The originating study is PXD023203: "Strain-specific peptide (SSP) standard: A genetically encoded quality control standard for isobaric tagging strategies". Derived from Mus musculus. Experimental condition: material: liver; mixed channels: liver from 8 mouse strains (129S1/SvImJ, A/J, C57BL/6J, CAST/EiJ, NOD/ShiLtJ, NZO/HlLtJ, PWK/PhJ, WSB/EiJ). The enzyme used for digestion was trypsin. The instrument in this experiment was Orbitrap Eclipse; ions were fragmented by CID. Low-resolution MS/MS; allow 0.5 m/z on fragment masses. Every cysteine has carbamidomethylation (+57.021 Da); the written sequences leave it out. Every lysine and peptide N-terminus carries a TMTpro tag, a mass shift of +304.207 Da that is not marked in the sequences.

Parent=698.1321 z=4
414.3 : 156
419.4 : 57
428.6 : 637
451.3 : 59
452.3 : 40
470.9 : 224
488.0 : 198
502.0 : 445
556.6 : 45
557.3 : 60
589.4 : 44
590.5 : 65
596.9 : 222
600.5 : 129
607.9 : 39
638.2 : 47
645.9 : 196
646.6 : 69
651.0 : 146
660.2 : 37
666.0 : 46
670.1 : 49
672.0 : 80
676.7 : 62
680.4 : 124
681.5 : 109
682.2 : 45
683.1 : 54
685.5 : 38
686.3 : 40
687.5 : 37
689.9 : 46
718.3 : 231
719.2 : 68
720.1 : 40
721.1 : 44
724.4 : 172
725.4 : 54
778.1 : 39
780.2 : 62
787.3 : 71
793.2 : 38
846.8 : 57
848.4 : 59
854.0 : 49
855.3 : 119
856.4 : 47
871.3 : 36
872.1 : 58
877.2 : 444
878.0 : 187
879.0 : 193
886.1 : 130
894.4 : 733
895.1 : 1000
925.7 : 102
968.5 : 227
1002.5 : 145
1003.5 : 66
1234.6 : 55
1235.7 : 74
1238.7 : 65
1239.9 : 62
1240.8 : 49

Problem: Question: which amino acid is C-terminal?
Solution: Lysine (K).

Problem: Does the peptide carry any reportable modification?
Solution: None.

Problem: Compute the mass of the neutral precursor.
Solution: 2788.499 Da, the result of (m/z minus 1.00728) times 4.

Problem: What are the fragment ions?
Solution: y1 +K 451.3, y3 2+ +GK 470.9, y6 2+ +SGD 600.5, y7 2+ +T 651.0, y8 2+ +F 724.4, y11 2+ +PNE 894.4, y11 3+ 596.9, y12 2+ +F 968.5, y12 3+ 645.9, b3 +VGQ 589.4, b4 +E 718.3, b5 +H 855.3, b5 2+ 428.6, b6 +F 1002.5, b6 2+ 502.0, b9 2+ +PNE 672.0, b14 2+ 925.7, b4 M+1 719.2, b5 M+1 856.4, b6 M+1 1003.5

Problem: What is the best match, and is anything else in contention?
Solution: VGQEHFPNEFTSGDGKK
Estimated confidence: secure

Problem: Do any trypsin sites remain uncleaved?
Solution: Yes: after K16 (1 in all).

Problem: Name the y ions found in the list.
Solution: y1, y3, y6, y7, y8, y11 and y12.

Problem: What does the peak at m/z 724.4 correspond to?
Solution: The ion y8 2+ accounts for m/z 724.4: the last 8 residues (FTSGDGKK), charge 2+.

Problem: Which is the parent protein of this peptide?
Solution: Beta-ureidopropionase (Upb1, Q8VC97), residues 289 to 305.